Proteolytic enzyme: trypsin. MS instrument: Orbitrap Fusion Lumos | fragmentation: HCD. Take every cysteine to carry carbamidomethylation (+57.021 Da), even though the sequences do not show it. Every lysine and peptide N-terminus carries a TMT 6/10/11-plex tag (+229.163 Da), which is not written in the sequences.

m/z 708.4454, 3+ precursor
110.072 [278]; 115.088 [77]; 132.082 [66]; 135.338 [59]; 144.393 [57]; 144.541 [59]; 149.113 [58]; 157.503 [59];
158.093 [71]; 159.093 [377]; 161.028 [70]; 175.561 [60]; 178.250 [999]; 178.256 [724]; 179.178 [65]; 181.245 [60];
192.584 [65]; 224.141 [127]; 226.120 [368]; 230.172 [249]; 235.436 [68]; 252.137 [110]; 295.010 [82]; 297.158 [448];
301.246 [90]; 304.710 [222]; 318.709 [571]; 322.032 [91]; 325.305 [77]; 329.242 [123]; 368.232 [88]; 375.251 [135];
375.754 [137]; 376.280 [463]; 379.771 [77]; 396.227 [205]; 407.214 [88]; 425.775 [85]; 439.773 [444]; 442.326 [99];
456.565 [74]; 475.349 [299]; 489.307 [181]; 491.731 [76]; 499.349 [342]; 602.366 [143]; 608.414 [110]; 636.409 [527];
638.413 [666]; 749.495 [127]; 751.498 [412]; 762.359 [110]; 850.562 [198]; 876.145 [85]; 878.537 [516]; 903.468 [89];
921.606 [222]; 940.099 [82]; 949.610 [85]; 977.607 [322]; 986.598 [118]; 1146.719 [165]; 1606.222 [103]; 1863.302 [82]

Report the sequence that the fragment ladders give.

Precursor m/z 708.4454, charge 3+, neutral mass 2122.314 Da.

Stepping through the y ions from the C-terminus, beginning from water plus a proton (19.018):
y1 376.280: +357.262 = K(+229.16)
y2 475.349: +99.069 = V
y3 638.413: +163.064 = Y
y4 751.498: +113.085 = L/I
y5 850.562: +99.064 = V
y6 921.606: +71.044 = A
y8 1146.719: +225.113 = a gap that could be P + Q
Final y -> MH+: 976.60 = an unassigned stretch

b ladder (N-terminus first), start = proton (1.007):
b1 329.242: +328.235 = V with the terminal +229.16
b2 442.326: +113.084 = L/I
b3 499.349: +57.023 = G
b4 636.409: +137.060 = H
b5 749.495: +113.086 = L/I
b6 878.537: +129.042 = E
b7 977.607: +99.070 = V

Partial sequence: VLGHLEV(225.113 Da)AVLYVK. L stands for leucine or isoleucine, which have the same mass.

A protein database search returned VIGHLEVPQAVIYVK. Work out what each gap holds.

225.113 = PQ (calculated 225.111)
Whole peptide: calculated 2122.292 Da, measured 2122.314.

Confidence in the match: secure, 99%
Ion assignments:
638.41,y3
318.71,b4 2+
636.41,b4
878.54,b6
376.28,y1
297.16,PQA internal
439.77,b6 2+
751.50,y4
226.12,PQ internal
499.35,b3
977.61,b7
475.35,y2
110.07,Imm-H
230.17,whole tag
921.61,y6
396.23,VPQA internal
850.56,y5
489.31,b7 2+
1146.72,y8
375.25,b5 2+
749.50,b5
329.24,b1
608.41,a4
442.33,b2
301.25,a1
949.61,a7